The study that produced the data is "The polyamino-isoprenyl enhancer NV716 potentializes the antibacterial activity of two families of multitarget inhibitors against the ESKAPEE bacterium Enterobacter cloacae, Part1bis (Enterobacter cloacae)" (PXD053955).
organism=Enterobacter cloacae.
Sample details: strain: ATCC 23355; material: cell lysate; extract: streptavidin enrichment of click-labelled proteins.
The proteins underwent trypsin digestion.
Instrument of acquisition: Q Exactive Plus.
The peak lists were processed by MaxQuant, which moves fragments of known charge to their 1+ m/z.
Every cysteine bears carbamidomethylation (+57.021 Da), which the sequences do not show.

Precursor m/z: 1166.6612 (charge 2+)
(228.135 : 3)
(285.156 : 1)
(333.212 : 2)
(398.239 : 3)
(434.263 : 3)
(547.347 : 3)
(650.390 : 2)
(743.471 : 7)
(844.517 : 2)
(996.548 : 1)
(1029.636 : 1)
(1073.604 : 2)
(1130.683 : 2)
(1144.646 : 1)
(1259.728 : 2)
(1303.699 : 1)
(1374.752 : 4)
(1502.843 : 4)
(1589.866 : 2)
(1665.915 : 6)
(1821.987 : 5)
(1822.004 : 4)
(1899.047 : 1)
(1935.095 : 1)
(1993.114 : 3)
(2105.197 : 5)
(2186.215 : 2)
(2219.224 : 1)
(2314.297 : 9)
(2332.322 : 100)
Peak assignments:
333.212	y3 +SVK
434.263	y4 +T
547.347	y5 +L
743.471	y7 +PV
844.517	y8 +T
1029.636	y10 +GK
1130.683	y11 +T
1259.728	y12 +E
1374.752	y13 +D
1502.843	y14 +K
1665.915	y15 +Y
1821.987	y17 +GV
1935.095	y18 +I
996.548	y19(2+) +G
2105.197	y20 +L
2219.224	y21 +N
228.135	b2 +IN
398.239	b4 +LG
1073.604	b10
1303.699	b12 +ET
1589.866	b15 +GKT
1899.047	b18 +PVL
2186.215	b21 +TSV
650.390	b7-NH3
2332.322	precursor
285.156	int(NLG)
Candidate: INLGIGVYKDETGKTPVLTSVK, 99%
Precursor mass error: +1.2 ppm | Share of listed intensity explained: 90%